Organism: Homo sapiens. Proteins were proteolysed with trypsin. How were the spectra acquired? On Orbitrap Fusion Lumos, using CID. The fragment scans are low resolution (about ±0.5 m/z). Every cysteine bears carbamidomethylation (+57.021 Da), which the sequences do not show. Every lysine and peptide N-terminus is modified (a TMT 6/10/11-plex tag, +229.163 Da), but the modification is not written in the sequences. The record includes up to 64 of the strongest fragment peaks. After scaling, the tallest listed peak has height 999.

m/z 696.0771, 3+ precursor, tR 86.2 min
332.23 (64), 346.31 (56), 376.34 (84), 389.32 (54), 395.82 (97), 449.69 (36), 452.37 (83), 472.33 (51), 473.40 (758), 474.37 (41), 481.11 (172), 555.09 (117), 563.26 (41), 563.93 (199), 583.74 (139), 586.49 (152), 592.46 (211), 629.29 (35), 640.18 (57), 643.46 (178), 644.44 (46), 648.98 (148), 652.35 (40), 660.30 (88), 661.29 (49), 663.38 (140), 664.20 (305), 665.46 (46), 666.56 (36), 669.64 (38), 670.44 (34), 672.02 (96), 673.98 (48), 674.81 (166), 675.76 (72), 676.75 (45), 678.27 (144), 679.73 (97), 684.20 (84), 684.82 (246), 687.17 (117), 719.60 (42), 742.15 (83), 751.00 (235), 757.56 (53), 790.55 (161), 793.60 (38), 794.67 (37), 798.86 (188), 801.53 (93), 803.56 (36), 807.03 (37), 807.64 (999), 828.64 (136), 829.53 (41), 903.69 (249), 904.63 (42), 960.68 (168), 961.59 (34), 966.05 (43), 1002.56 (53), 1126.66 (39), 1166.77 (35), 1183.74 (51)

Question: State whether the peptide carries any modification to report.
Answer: None.

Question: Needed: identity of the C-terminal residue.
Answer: Lysine, i.e. K.

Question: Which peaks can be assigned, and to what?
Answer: 376.34 y1; 473.40 y2; 586.49 y3; 801.53 y5; 1126.66 y8; 563.93 y8 2+; 1183.74 y9; 592.46 y9 2+; 648.98 y10 2+; 803.56 y13 2+; 346.31 b4 2+; 790.55 b5; 395.82 b5 2+; 903.69 b6; 452.37 b6 2+; 960.68 b7; 481.11 b7 2+; 643.46 b10 2+; 751.00 b12 2+; 807.64 b13 2+; 555.09 y8-H2O 2+; 742.15 b12-H2O 2+; 474.37 y2 M+1; 904.63 b6 M+1; 961.59 b7 M+1

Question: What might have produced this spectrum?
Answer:
  NHPIVLGPNNTNLPK - very high, 98%

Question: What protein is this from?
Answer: Importin-5 (IPO5, O00410), residues 1023 to 1037.